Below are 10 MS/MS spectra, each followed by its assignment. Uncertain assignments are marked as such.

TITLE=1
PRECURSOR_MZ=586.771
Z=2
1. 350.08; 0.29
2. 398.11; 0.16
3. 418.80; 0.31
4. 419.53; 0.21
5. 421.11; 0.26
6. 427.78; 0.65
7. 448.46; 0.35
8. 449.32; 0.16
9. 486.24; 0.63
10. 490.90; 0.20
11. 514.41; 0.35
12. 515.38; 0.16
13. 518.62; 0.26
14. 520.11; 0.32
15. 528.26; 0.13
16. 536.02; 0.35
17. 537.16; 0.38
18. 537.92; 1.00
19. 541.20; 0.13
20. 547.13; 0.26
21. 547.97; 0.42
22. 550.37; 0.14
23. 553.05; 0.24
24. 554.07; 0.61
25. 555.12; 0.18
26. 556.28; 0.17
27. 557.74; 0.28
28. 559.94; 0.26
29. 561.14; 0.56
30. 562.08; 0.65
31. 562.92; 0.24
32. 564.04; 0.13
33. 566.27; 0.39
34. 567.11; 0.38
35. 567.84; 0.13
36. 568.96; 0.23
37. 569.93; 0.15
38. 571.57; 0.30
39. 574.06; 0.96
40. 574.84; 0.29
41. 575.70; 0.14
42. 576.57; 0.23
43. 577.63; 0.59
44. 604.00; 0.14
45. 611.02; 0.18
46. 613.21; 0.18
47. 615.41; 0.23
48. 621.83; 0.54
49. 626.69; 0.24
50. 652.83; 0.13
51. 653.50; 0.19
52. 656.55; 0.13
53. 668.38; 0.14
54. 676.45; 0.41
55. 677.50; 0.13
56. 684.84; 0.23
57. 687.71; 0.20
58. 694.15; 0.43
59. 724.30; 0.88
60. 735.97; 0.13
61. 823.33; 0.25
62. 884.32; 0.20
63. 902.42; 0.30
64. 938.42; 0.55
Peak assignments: y4 486.24 | y6 724.30 | y7 823.33 | y8 938.42 | b3 350.08 | b5 520.11 | p-H3PO4 2+ 537.92 | p-H2O 2+ 577.63
Sequence: YADVAS[+79.9663]PTLR - 95%
Organism: Mus musculus; Precursor neutral mass: 1171.527 Da; Residues the ladder does not order: Y1-A2, P7-R10

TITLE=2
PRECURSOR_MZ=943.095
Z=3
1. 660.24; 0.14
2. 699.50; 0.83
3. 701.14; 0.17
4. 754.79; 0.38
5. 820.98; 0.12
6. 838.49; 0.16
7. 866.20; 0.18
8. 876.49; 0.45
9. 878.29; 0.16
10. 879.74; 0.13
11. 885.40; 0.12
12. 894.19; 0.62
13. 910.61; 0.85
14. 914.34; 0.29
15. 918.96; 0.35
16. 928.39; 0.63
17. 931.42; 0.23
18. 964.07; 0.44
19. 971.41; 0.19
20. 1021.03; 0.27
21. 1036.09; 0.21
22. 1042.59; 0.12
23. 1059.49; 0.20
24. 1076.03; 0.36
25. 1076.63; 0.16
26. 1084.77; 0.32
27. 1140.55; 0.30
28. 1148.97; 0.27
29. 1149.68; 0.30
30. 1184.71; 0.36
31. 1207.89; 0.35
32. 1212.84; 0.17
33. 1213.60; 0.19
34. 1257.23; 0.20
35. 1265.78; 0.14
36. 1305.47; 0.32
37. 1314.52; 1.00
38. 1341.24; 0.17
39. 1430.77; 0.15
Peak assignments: y11 2+ 699.50 | y14 2+ 885.40 | y15 2+ 928.39 | y16 2+ 964.07 | y18 2+ 1084.77 | y19 2+ 1148.97 | y20 2+ 1184.71 | y23 2+ 1314.52 | b7 660.24 | b11 1059.49 | b14 1430.77 | b24 2+ 1341.24 | y15-H3PO4 2+ 879.74 | y17-H3PO4 2+ 971.41 | y22-H3PO4 2+ 1207.89 | p-H3PO4 3+ 910.61
Sequence: AEDSGAEQLASEIEPS[+79.9663]REESWVSIK - 80%; or AEDSGAEQLASEIEPSREES[+79.9663]WVSIK - 10%; or AEDSGAEQLASEIEPSREESWVS[+79.9663]IK - 10%
Organism: Mus musculus; Precursor neutral mass: 2826.263 Da

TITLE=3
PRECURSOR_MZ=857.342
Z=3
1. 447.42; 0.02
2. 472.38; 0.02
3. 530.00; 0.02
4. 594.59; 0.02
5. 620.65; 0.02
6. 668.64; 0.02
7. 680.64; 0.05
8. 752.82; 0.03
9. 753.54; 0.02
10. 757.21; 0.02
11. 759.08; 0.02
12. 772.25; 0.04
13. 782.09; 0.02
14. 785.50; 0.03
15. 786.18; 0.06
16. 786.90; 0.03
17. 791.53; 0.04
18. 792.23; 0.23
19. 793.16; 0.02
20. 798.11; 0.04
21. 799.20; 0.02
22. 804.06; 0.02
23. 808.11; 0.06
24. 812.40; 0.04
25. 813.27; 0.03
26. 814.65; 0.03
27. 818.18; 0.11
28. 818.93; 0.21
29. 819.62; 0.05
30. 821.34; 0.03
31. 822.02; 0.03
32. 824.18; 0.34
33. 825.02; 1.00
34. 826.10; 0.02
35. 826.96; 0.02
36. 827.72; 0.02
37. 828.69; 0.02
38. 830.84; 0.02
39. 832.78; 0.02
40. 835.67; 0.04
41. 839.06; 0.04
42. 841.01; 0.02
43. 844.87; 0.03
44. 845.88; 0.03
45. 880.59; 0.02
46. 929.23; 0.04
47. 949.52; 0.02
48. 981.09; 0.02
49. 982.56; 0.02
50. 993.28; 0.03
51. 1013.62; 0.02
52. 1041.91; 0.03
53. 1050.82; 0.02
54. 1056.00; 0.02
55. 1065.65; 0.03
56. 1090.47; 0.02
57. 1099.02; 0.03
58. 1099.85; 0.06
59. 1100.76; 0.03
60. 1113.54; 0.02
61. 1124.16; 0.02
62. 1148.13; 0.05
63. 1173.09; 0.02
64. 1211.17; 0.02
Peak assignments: y20 2+ 1148.13 | b14 2+ 821.34 | y20-H3PO4 2+ 1099.02 | b14-H3PO4 2+ 772.25 | b18-H3PO4 2+ 1013.62 | p-H3PO4 3+ 825.02
Sequence: KFPDRLADDEGDS[+79.9663]DSES[+79.9663]VGQSR - 50%; or KFPDRLADDEGDS[+79.9663]DSESVGQS[+79.9663]R - 20%; or KFPDRLADDEGDS[+79.9663]DS[+79.9663]ESVGQSR - 15%; or KFPDRLADDEGDSDS[+79.9663]ES[+79.9663]VGQSR - 5%
Organism: Mus musculus; Precursor neutral mass: 2569.004 Da

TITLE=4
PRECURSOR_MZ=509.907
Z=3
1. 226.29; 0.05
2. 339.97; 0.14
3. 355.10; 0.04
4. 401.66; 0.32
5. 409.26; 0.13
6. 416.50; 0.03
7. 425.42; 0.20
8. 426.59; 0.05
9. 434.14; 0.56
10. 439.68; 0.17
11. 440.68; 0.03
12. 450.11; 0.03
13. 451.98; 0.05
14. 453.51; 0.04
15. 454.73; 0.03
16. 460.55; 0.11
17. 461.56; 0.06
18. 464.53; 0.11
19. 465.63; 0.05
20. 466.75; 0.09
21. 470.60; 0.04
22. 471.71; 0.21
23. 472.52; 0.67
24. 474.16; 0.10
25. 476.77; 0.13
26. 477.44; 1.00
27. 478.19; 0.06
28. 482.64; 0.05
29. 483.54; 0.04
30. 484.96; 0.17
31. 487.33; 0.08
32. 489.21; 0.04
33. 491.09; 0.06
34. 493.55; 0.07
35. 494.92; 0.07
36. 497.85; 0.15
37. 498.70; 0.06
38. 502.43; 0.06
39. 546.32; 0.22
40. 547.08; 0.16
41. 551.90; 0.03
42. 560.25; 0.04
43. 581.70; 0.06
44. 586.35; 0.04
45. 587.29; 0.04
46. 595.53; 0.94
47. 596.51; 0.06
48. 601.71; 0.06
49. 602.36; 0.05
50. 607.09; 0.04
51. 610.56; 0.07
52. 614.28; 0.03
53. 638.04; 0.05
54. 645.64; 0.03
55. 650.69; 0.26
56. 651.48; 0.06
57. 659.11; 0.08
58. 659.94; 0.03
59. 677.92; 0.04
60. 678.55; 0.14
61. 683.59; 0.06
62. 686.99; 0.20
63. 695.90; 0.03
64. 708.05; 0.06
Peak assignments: y3 409.26 | y10 2+ 595.53 | y12 3+ 472.52 | b9 2+ 476.77 | b12 2+ 686.99 | y4-H3PO4 478.19 | y9-H3PO4 2+ 497.85 | y10-H3PO4 2+ 546.32 | b12-H3PO4 2+ 638.04 | p-H3PO4 3+ 477.44
Sequence: LPQPSSGRES[+79.9663]PRH - 80%; or LPQPS[+79.9663]SGRESPRH - 10%; or LPQPSS[+79.9663]GRESPRH - 5%
Organism: Mus musculus; Precursor neutral mass: 1526.699 Da

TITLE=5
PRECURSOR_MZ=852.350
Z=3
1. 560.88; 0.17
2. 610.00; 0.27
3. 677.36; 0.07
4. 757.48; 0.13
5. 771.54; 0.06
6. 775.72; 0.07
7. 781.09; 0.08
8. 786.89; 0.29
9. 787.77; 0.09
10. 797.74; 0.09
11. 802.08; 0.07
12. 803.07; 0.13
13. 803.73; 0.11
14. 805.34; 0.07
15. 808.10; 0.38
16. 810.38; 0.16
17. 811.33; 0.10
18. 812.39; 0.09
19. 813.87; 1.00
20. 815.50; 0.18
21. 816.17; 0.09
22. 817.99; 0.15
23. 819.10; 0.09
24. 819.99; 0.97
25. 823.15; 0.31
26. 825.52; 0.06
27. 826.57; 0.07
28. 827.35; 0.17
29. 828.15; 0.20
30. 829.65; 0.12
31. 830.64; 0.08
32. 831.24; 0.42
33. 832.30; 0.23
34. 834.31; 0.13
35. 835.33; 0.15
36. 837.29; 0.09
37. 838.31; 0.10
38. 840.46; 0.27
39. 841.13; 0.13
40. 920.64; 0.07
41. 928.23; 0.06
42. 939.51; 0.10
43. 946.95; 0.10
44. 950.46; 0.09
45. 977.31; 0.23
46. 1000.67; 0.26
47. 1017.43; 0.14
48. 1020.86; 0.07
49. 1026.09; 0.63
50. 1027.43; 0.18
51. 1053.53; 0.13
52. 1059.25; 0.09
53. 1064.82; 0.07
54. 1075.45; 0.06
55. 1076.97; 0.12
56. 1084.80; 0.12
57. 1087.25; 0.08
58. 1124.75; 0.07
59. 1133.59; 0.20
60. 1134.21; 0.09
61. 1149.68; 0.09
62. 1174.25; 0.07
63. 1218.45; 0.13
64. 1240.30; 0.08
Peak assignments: y5 677.36 | y6 840.46 | y10 1218.45 | y10 2+ 610.00 | y17 2+ 1026.09 | y19 2+ 1133.59 | y13-H3PO4 2+ 786.89 | b7-H2O 810.38 | y16 2+ or y17-H3PO4 2+ 977.31 | p-H3PO4 3+ 819.99 | b7-H2O 13C 811.33
Sequence: C[+57.0215]ENTPLIGRES[+79.9663]PPPSYTS[+79.9663]SM[+15.9949]R - 40%; or C[+57.0215]ENTPLIGRES[+79.9663]PPPSYTSS[+79.9663]M[+15.9949]R - 35%; or C[+57.0215]ENTPLIGRES[+79.9663]PPPSYT[+79.9663]SSM[+15.9949]R - 10%; or C[+57.0215]ENTPLIGRES[+79.9663]PPPSY[+79.9663]TSSM[+15.9949]R - 5%
Organism: Mus musculus; Precursor neutral mass: 2554.028 Da

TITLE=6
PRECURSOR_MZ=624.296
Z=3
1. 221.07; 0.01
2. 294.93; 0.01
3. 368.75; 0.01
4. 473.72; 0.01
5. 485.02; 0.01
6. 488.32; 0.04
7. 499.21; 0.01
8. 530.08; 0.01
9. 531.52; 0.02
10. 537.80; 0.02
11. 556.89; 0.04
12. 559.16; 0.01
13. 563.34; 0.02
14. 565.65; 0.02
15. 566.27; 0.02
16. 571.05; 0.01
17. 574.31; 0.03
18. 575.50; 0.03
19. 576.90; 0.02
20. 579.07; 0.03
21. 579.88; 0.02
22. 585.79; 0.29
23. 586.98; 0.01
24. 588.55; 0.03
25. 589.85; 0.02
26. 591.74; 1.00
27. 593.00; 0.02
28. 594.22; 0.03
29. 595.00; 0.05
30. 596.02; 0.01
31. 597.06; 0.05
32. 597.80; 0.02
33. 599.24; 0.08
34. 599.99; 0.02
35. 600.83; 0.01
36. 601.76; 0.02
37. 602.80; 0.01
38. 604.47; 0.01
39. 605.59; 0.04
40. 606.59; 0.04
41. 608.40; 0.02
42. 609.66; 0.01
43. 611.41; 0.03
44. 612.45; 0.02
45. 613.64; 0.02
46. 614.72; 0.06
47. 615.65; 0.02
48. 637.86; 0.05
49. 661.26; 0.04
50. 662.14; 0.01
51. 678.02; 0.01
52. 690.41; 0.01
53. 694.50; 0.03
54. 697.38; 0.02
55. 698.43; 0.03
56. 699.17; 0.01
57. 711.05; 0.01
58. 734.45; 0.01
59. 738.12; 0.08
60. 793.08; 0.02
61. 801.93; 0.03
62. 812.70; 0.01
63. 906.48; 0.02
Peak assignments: y6 661.26 | y10 2+ 594.22 | y11 2+ 637.86 | y12 2+ 694.50 | y13 2+ 738.12 | y14 2+ 801.93 | b10-H3PO4 2+ 556.89 | y10-NH3 2+ or y10-H2O 2+ 585.79 | p-H3PO4 3+ 591.74
Sequence: S[+79.9663]TQSLSLQREPLGSC[+57.0215]K - 60%; or ST[+79.9663]QSLSLQREPLGSC[+57.0215]K - 35%
Precursor neutral mass: 1869.866 Da

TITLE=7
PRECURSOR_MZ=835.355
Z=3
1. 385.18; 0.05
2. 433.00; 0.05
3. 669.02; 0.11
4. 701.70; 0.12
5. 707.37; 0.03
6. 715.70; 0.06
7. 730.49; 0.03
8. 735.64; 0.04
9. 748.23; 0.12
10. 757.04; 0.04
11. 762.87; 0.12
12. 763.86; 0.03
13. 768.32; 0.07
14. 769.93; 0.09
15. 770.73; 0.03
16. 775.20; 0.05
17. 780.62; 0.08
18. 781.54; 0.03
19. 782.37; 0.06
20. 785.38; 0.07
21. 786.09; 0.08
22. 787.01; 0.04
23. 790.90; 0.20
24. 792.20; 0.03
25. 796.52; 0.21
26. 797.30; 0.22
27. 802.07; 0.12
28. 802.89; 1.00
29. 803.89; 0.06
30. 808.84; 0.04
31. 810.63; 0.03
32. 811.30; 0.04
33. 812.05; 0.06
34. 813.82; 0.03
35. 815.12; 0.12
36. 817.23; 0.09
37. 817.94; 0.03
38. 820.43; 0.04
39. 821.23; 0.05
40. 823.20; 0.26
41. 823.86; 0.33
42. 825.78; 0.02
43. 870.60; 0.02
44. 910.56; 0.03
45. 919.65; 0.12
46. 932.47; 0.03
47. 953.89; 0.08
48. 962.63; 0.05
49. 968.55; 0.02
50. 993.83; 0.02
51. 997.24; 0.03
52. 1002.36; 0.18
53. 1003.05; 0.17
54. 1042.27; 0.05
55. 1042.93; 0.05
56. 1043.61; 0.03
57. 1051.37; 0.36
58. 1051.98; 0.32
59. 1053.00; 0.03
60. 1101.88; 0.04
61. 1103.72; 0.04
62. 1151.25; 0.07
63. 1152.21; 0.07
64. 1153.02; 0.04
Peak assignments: y13 2+ 820.43 | y15 2+ 919.65 | y16 2+ 1003.05 | y17 2+ 1051.37 | y17 3+ 701.70 | y16-H3PO4 2+ 953.89 | y19-H3PO4 2+ 1103.72 | b4-H2O 385.18 | y16 3+ or y17-H3PO4 3+ 669.02 | p-H3PO4 3+ 802.89
Sequence: LSTTPS[+79.9663]PTNS[+79.9663]LHEDGVDDFRR - 75%; or LSTTPS[+79.9663]PT[+79.9663]NSLHEDGVDDFRR - 15%
Organism: Mus musculus; Precursor neutral mass: 2503.043 Da

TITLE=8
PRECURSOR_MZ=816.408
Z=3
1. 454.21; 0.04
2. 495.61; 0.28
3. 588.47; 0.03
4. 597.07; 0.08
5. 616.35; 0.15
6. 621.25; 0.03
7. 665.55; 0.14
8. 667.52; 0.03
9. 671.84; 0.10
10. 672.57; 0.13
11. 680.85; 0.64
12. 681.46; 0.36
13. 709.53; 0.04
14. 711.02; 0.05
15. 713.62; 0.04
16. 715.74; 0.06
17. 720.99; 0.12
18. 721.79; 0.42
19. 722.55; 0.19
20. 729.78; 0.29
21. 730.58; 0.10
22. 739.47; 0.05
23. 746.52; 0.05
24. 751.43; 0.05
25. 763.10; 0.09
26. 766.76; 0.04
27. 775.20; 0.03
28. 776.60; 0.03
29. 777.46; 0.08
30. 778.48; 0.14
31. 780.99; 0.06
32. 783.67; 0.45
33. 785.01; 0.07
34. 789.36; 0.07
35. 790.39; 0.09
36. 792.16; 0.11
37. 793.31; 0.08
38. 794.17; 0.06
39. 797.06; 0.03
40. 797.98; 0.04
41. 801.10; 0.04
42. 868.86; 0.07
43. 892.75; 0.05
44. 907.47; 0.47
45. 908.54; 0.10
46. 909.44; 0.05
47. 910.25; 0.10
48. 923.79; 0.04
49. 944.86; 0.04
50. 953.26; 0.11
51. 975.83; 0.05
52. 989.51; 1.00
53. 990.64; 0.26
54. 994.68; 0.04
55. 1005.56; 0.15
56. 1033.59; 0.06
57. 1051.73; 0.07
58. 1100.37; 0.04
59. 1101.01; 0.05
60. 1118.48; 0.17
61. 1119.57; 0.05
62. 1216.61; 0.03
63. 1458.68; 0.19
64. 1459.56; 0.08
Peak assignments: y9 989.51 | y9 2+ 495.61 | y10 1118.48 | y13 2+ 721.79 | b7 739.47 | b9 1005.56 | b11 1216.61 | b12 2+ 665.55 | b13 1458.68 | b14 2+ 778.48 | b18 2+ 994.68 | y19-H3PO4 2+ 1033.59 | b9-H3PO4 907.47 | b13-H3PO4 2+ 680.85 | b13-H2O 2+ 720.99 | b20-H3PO4 2+ 1051.73 | y11 2+ or b12-H3PO4 2+ 616.35 | b13 2+ or b14-H3PO4 2+ 729.78 | p-H3PO4 3+ 783.67 | b9-H3PO4 13C 908.54 | y9 13C 990.64 | y10 13C 1119.57 | b13 13C 1459.56
Sequence: SPVLRADS[+79.9663]VPNLEPSEESLVTK - 85%; or other - 15%
Organism: Mus musculus; Precursor neutral mass: 2446.202 Da; Residues the ladder does not order: S1-D7, S8-V9, P10-N11, S15-S18, L19-K22

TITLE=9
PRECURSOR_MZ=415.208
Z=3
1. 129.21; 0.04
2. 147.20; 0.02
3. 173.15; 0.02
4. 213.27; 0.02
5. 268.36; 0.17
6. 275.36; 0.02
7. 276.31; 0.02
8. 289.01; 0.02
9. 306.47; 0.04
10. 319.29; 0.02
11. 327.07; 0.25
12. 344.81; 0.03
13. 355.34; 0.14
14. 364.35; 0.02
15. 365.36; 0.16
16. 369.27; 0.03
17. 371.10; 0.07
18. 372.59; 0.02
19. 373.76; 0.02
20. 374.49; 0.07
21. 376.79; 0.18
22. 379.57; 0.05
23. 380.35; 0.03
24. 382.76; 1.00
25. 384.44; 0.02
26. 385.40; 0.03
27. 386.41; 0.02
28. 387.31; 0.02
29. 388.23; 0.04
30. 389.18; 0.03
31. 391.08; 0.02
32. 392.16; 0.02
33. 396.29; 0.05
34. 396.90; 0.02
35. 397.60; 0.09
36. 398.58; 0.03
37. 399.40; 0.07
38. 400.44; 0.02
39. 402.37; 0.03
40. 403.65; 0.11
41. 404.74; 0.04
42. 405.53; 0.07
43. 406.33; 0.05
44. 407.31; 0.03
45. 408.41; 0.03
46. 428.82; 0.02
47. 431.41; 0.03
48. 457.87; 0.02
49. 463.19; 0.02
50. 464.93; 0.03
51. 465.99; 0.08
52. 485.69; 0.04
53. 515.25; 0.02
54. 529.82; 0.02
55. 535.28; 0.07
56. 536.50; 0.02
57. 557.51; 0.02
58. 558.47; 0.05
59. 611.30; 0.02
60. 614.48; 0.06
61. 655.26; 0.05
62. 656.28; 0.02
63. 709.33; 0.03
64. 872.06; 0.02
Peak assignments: y3 388.23 | y4 535.28 | y4 2+ 268.36 | y7 2+ 431.41 | b6 709.33 | b6 2+ 355.34 | y6-H2O 2+ 365.36 | b6-H3PO4 611.30 | b7-H3PO4 2+ 379.57 | p-H3PO4 3+ 382.76
Sequence: SKS[+79.9663]NPDFLKK - 85%; or S[+79.9663]KSNPDFLKK - 10%
Organism: Mus musculus; Precursor neutral mass: 1242.602 Da; Residues the ladder does not order: S1-S3, N4-D6, L8-K10

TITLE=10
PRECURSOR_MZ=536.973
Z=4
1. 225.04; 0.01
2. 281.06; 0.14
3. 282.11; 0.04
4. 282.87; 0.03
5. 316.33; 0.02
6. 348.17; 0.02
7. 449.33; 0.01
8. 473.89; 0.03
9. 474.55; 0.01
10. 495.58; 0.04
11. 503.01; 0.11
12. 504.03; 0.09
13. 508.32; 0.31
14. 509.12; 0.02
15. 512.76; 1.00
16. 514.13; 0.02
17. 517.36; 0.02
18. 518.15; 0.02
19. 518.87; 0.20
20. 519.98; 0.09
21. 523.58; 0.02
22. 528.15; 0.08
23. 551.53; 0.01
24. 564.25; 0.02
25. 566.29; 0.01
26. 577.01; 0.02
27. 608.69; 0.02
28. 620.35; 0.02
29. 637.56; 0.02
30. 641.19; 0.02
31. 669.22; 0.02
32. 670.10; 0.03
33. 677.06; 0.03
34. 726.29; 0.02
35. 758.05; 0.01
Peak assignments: y5 2+ 316.33 | y7 2+ 473.89 | y12 3+ 528.15 | y16 3+ 670.10 | b5 564.25 | y10-H3PO4 2+ 620.35 | b13-H2O 3+ 518.87 | p-H3PO4 4+ 512.76
Sequence: HSSHDMLS[+79.9663]HSWEGNRER - 50%; or HSSHDMLSHS[+79.9663]WEGNRER - 45%
Organism: Mus musculus; Precursor neutral mass: 2143.863 Da

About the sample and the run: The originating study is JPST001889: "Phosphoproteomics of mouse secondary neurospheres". Sample origin: Mus musculus. The digesting enzyme was trypsin. The mass spectrometer was LTQ Orbitrap. Fragments were measured at unit resolution, so match them within 0.5 m/z.